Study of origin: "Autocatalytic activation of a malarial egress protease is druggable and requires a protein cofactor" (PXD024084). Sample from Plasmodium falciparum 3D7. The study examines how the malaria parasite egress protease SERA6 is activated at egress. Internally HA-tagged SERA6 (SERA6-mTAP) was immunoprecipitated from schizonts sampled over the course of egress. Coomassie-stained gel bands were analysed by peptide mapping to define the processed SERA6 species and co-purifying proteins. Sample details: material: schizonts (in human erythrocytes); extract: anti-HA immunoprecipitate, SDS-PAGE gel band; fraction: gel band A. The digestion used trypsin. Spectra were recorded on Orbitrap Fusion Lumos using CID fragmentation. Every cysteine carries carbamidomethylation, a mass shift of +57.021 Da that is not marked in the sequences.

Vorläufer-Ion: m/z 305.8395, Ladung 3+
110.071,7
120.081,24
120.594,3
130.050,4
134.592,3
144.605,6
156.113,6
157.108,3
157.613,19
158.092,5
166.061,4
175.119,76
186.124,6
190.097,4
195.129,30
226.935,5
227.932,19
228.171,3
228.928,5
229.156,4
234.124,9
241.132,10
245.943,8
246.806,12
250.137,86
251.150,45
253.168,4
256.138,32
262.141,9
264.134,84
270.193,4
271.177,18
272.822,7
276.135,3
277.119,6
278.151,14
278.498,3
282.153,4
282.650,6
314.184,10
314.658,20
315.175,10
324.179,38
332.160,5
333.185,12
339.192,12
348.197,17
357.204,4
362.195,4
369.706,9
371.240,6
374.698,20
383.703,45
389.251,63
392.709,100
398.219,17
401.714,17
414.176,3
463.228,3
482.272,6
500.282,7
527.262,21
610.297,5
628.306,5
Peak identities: 175.119 is y1; 144.605 is y2^2; 389.251 is y3; 195.129 is y3^2; 333.185 is y5^2; 401.714 is y6^2; 251.150 is b2; 398.219 is b3; 527.262 is b4; 264.134 is b4^2; 628.306 is b5; 314.658 is b5^2; 157.108 is y1-18; 158.092 is y1-17; 270.193 is y2-18; 271.177 is y2-17; 371.240 is y3-18; 186.124 is y3-18^2; 500.282 is y4-18; 324.179 is y5-18^2; 392.709 is y6-18^2; 610.297 is b5-18; 362.195 is b6-18^2; 277.119 is internal FE; 414.176 is internal HFE; 110.071 is imm. H; 120.081 is imm. F
Call: LHFETIR
Reliability: very strong
Formula: C42H66N12O11 | Monoisotopic mass: 914.4974 Da | Matched intensity: 60% | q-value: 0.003 | Neutral mass: 914.497 Da